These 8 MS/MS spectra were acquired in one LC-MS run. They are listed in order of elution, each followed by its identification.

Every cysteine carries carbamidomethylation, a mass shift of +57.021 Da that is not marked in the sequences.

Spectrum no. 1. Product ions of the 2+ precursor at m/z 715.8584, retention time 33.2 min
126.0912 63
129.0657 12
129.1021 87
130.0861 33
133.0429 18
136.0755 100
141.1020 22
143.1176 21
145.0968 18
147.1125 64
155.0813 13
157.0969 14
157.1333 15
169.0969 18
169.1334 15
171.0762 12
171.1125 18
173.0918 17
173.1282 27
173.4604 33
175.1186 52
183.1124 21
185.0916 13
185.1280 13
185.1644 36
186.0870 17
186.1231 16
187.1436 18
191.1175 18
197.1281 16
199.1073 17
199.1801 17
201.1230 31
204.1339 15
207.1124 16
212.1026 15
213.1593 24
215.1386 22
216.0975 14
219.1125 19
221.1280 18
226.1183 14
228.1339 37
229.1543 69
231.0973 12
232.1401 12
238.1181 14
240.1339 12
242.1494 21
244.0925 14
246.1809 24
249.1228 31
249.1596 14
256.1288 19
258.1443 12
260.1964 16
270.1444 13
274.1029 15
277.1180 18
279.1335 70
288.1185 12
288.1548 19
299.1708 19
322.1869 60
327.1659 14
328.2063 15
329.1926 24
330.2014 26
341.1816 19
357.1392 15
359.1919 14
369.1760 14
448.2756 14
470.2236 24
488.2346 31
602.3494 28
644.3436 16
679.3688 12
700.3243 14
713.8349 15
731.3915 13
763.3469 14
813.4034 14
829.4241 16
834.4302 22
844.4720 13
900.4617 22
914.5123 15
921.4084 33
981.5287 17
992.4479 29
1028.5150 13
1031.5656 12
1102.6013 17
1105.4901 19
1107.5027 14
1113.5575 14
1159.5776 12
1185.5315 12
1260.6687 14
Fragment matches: 147.1125 is y1 | 246.1809 is y2 | 731.3915 is y6 | 844.4720 is y7 | 981.5287 is y8 | 219.1125 is b2 | 700.3243 is b6 | 813.4034 is b7 | 1185.5315 is b10 | 129.1021 is y1-H2O | 130.0861 is y1-NH3 | 229.1543 is y2-NH3 | 191.1175 is a2 | 133.0429 is C(cam) immonium
Sequences that fit:
* FAACHLLNEEVK (highly likely, 90%)
Precursor error: -0.1 ppm

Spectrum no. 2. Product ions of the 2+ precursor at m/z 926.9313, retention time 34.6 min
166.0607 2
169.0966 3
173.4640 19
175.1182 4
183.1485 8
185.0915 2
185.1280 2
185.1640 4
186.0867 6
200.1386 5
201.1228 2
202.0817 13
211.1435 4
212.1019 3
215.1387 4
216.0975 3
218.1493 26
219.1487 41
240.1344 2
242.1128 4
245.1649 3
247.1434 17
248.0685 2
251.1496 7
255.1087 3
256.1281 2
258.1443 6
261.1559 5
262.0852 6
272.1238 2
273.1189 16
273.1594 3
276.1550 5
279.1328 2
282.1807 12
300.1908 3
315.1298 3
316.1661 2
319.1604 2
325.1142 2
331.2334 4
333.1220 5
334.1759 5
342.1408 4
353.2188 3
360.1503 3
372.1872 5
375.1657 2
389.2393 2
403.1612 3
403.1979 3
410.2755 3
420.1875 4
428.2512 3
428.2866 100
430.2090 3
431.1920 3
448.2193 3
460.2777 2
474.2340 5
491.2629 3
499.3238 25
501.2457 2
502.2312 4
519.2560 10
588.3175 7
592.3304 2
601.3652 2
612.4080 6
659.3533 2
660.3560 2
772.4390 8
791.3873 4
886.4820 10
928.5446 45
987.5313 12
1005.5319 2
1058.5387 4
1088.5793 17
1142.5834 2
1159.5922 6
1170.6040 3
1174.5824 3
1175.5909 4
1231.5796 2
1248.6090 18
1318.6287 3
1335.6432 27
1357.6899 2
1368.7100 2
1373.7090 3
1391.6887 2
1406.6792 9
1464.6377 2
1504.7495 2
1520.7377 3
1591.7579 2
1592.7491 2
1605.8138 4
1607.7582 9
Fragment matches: 276.1550 is y2 | 389.2393 is y3 | 460.2777 is y4 | 660.3560 is y6 | 791.3873 is y7 | 1005.5319 is y9 | 1142.5834 is y10 | 1357.6899 is y12 | 1520.7377 is y13 | 1591.7579 is y14 | 262.0852 is b2 | 333.1220 is b3 | 1464.6377 is b13 | 258.1443 is y2-H2O | 1592.7491 is y14 isotope
Sequences that fit:
* TCAYTNHTIMAEALEK (highly likely, 90%)
Precursor error: -0.8 ppm

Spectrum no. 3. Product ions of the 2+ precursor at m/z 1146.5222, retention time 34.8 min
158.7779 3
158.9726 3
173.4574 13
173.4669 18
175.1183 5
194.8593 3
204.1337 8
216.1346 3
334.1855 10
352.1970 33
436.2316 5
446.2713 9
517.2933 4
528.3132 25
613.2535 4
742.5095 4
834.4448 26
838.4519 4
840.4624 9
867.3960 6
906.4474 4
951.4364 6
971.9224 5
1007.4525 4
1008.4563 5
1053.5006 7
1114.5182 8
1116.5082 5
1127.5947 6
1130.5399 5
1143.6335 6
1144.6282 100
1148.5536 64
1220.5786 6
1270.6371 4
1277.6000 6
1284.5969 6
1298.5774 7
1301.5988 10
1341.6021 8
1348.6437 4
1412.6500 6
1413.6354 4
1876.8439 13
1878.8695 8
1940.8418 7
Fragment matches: 175.1183 is y1 | 446.2713 is y4 | 1116.5082 is y10 | 1284.5969 is y12 | 1341.6021 is y13 | 1412.6500 is y14 | 1940.8418 is y19 | 352.1970 is b3 | 951.4364 is b9 | 1008.4563 is b10 | 1348.6437 is y14-CH4SO | 1876.8439 is y19-CH4SO | 334.1855 is b3-H2O | 1114.5182 is precursor-CH4SO++
Sequences that fit:
* TLHPDNMAAGPASYGM[+15.9949]TDTLGR (highly likely, 90%)
Precursor error: -0.5 ppm

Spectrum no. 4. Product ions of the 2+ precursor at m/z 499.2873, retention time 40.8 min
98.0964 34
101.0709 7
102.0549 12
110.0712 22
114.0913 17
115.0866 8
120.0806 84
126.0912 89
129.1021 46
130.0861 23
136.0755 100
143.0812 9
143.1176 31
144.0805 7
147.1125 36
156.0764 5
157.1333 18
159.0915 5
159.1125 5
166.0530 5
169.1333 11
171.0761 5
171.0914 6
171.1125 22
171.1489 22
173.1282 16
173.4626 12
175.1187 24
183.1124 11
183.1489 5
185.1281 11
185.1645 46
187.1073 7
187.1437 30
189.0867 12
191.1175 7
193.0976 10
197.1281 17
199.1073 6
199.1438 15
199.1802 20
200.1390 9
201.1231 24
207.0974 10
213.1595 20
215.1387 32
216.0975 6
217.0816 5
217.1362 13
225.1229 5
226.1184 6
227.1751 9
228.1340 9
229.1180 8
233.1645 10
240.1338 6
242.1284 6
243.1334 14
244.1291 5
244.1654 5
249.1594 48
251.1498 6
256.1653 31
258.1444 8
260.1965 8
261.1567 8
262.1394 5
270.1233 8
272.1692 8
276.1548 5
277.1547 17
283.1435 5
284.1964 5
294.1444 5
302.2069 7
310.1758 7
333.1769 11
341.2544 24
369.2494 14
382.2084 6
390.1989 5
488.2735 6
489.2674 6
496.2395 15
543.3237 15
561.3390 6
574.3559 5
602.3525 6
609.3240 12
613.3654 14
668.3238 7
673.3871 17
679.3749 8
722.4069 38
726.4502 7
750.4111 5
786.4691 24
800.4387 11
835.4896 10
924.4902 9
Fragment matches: 147.1125 is y1 | 276.1548 is y2 | 390.1989 is y3 | 489.2674 is y4 | 602.3525 is y5 | 673.3871 is y6 | 228.1340 is b2 | 129.1021 is y1-H2O | 130.0861 is y1-NH3 | 258.1444 is y2-H2O | 200.1390 is a2 | 102.0549 is E immonium
Sequences that fit:
* LNPALVNEK (highly likely, 90%)
Precursor error: -0.3 ppm

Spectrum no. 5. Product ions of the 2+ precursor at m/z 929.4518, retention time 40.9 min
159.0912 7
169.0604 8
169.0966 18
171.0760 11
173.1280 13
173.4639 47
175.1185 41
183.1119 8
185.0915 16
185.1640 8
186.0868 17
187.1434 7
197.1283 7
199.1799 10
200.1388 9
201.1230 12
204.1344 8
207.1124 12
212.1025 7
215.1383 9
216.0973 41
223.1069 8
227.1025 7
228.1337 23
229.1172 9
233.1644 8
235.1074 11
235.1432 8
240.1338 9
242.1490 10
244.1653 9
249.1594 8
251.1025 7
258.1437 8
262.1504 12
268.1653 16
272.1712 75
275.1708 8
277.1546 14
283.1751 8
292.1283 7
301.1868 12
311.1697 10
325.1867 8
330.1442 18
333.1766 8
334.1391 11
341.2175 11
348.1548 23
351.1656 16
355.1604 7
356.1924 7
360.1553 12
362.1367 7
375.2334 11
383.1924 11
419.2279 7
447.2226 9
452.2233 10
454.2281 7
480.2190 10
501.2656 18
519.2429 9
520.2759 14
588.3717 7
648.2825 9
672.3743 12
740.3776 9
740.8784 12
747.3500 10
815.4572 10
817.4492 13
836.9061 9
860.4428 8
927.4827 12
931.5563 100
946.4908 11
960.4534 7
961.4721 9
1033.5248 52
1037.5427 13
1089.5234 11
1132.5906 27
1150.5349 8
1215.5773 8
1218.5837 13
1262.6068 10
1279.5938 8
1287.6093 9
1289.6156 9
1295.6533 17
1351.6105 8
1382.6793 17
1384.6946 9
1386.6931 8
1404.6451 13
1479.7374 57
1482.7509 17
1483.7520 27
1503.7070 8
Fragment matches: 175.1185 is y1 | 262.1504 is y2 | 375.2334 is y3 | 817.4492 is y7 | 946.4908 is y8 | 1033.5248 is y9 | 1132.5906 is y10 | 1295.6533 is y11 | 1382.6793 is y12 | 1479.7374 is y13 | 740.3776 is y13++ | 216.0973 is b3 | 292.1283 is int. GAY | 330.1442 is int. YPS-H2O | 348.1548 is int. YPS | 447.2226 is int. PSYV | 740.8784 is y13++ isotope
Sequences that fit:
* SGAYPSYVSENQSIISR (almost certain, 99%)
Precursor error: -0.8 ppm

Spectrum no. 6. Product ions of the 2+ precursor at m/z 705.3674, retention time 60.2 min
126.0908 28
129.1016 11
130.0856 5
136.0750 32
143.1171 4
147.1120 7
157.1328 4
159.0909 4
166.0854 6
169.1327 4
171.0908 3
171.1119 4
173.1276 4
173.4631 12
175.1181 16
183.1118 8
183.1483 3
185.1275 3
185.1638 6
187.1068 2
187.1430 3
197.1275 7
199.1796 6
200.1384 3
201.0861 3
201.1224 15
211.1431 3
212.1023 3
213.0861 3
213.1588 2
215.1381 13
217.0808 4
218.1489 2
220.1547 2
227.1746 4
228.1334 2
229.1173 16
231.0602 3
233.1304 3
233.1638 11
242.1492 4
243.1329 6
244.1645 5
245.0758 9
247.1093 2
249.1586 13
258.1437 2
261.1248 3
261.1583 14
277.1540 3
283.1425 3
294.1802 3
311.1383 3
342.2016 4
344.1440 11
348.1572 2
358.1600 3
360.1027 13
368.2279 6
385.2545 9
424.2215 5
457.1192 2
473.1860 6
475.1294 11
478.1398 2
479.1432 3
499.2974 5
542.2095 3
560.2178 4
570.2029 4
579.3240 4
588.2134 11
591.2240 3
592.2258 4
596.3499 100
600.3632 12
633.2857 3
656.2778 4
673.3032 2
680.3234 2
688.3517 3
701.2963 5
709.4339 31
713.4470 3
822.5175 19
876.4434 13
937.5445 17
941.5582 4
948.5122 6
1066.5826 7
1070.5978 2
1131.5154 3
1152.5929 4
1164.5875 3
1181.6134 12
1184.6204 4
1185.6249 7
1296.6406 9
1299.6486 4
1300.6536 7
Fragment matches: 175.1181 is y1 | 385.2545 is y3 | 499.2974 is y4 | 596.3499 is y5 | 709.4339 is y6 | 822.5175 is y7 | 937.5445 is y8 | 1066.5826 is y9 | 1181.6134 is y10 | 1296.6406 is y11 | 229.1173 is b2 | 344.1440 is b3 | 473.1860 is b4 | 588.2134 is b5 | 701.2963 is b6 | 368.2279 is y3-NH3 | 579.3240 is y5-NH3 | 1164.5875 is y10-NH3 | 570.2029 is b5-H2O | 201.1224 is a2 | 560.2178 is a5 | 673.3032 is a6 | 183.1483 is int. LP-CO | 199.1796 is int. LL-CO | 211.1431 is int. LP | 212.1023 is int. PN | 217.0808 is int. DE-CO | 227.1746 is int. LL | 231.0602 is int. DD | 245.0758 is int. DE | 342.2016 is int. DLL | 358.1600 is int. EDL | 360.1027 is int. DDE | 475.1294 is int. DDED
Sequences that fit:
* IDDEDLLPNPLR (almost certain, 99%)
Precursor error: +0.3 ppm

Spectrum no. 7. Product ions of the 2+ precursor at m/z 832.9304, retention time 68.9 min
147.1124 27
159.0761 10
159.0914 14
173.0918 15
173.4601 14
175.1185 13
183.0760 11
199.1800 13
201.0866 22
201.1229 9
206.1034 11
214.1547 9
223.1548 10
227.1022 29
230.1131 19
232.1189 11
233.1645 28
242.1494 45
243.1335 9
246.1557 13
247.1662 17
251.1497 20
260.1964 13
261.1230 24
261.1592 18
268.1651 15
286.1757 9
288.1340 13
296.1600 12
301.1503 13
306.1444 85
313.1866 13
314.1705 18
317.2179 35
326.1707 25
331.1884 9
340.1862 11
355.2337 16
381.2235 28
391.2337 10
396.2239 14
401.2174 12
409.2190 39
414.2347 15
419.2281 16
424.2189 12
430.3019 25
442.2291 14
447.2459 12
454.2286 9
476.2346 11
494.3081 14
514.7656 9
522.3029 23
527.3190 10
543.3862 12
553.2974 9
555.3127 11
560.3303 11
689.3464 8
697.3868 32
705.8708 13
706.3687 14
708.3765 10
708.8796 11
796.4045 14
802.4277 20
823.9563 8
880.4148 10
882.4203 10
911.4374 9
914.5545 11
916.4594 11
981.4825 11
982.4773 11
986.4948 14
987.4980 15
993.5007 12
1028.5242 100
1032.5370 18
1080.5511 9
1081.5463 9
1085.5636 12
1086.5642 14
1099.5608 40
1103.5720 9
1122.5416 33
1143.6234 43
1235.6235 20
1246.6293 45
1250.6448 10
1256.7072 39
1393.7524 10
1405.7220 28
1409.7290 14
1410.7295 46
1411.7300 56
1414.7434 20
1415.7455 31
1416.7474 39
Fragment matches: 147.1124 is y1 | 476.2346 is y4 | 689.3464 is y6 | 802.4277 is y7 | 1028.5242 is y9 | 514.7656 is y9++ | 1099.5608 is y10 | 1246.6293 is y11 | 159.0761 is b2 | 306.1444 is b3 | 419.2281 is b4 | 201.1229 is y2-NH3 | 1081.5463 is y10-H2O | 288.1340 is b3-H2O | 401.2174 is b4-H2O | 391.2337 is a4 | 340.1862 is int. PEL | 454.2286 is int. PELN | 553.2974 is int. PELNV
Sequences that fit:
* SAFIFAPELNVEEAK (almost certain, 99%)
Precursor error: +0.3 ppm
Probably co-isolated: GTLHLNDELEILGIK, charge 2, m/z 832.96; its peaks: 260.1964 is y2 | 317.2179 is y3 | 409.2190 is b4 | 430.3019 is y4 | 522.3029 is b5 | 543.3862 is y5 | 880.4148 is b8 | 914.5545 is y8 | 993.5007 is b9 | 1122.5416 is b10 | 1143.6234 is y10 | 1235.6235 is b11 | 1256.7072 is y11 | 1405.7220 is b13

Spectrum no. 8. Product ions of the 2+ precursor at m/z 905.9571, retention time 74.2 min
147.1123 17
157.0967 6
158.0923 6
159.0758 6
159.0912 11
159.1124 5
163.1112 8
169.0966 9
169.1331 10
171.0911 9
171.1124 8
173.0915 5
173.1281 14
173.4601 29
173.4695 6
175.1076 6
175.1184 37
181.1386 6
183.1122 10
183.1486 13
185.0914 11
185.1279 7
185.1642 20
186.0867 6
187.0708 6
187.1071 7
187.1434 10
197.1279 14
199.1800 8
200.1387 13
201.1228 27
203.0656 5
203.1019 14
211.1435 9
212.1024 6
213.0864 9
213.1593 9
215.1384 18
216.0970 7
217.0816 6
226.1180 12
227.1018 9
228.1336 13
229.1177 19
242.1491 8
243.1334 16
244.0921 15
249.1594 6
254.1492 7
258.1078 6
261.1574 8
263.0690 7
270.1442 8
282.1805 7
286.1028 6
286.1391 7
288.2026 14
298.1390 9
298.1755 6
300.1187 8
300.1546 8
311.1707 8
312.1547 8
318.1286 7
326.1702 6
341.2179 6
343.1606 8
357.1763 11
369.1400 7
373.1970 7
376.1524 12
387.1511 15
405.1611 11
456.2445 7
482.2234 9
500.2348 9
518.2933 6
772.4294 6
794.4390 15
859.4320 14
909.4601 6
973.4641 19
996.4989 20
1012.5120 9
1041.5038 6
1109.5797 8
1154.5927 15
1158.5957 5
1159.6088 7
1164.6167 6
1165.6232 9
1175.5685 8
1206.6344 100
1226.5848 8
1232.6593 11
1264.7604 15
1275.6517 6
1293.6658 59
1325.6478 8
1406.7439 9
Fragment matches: 175.1184 is y1 | 288.2026 is y2 | 518.2933 is y4 | 794.4390 is y6 | 909.4601 is y7 | 996.4989 is y8 | 1109.5797 is y9 | 1206.6344 is y10 | 1293.6658 is y11 | 1406.7439 is y12 | 203.1019 is b2 | 318.1286 is b3 | 405.1611 is b4 | 158.0923 is y1-NH3 | 1275.6517 is y11-H2O | 185.0914 is b2-H2O | 300.1187 is b3-H2O | 387.1511 is b4-H2O | 500.2348 is b5-H2O | 175.1076 is a2 | 298.1755 is int. LSP
Sequences that fit:
* TTDSLSPLSDYITELR (almost certain, 99%)
Precursor error: +0.0 ppm

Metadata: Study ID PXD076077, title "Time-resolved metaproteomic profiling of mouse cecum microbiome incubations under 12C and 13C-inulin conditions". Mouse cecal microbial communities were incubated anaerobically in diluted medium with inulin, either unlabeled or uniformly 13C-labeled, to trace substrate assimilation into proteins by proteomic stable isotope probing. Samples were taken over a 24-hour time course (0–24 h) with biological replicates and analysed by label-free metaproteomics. The peptides come from proteins digested with trypsin. The instrument in this experiment was Orbitrap Fusion; ions were fragmented by HCD.